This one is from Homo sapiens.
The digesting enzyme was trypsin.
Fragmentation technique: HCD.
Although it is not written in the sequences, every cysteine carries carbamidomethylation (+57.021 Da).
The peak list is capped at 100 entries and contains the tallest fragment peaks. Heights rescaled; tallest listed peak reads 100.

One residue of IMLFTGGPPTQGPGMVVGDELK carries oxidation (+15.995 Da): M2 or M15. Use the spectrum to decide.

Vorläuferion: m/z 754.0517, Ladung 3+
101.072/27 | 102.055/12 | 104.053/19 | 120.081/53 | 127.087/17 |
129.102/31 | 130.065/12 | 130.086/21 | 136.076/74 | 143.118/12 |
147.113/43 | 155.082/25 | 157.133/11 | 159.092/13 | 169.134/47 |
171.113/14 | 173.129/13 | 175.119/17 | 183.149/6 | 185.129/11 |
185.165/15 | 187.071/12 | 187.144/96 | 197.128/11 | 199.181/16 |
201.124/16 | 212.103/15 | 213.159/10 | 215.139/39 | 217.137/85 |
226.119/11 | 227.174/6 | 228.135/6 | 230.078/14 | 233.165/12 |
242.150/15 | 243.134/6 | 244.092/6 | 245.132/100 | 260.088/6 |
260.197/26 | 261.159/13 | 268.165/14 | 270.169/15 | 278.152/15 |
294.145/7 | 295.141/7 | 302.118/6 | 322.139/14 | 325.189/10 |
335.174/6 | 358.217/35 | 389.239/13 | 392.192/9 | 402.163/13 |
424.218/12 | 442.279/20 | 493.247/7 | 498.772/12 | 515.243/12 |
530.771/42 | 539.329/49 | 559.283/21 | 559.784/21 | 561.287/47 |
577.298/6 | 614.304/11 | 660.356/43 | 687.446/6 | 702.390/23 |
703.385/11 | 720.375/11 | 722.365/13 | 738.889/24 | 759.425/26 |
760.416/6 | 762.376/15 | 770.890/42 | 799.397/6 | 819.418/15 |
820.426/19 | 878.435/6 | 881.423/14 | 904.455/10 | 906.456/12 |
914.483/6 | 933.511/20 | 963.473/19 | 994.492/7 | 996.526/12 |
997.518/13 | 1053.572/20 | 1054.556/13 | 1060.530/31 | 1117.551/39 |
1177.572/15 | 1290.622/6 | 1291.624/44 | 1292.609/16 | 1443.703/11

M15 bears the modification, and the peptide is IMLFTGGPPTQGPGM[+15.9949]VVGDELK. The assignment to M15 agrees with b2 at 245.132, y10²⁺ at 530.771 and y15²⁺ at 770.890, while the assignment to M2 does not.

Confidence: almost certain
Assigned peaks: 101.072 [imm(Q)], 102.055 [imm(E)], 104.053 [imm(M)], 120.081 [imm(F)], 127.087 [internal-GP-CO], 129.102 [y1-H2O], 130.086 [y1-NH3], 147.113 [y1], 155.082 [internal-GP], 212.103 [internal-GGP], 215.139 [internal-EL-CO], 217.137 [a2], 233.165 [internal-LF-CO], 243.134 [internal-EL], 245.132 [b2], 260.197 [y2], 261.159 [internal-LF], 302.118 [internal-PGM[+15.9949]], 358.217 [b3], 389.239 [y3], 424.218 [internal-PPTQ], 493.247 [internal-MLFT], 498.772 [y10-CH4SO²⁺], 530.771 [y10²⁺], 559.283 [y11²⁺], 559.784 [y11²⁺ isotope], 561.287 [y5], 614.304 [y12-H2O²⁺], 660.356 [y6], 720.375 [b7], 722.365 [y14²⁺], 738.889 [y15-CH4SO²⁺], 759.425 [y7], 762.376 [y15-NH3²⁺], 770.890 [y15²⁺], 799.397 [y16²⁺], 878.435 [y18²⁺], 906.456 [y8], 914.483 [b9], 963.473 [y9], 997.518 [b10-H2O], 1060.530 [y10], 1117.551 [y11], 1443.703 [y14]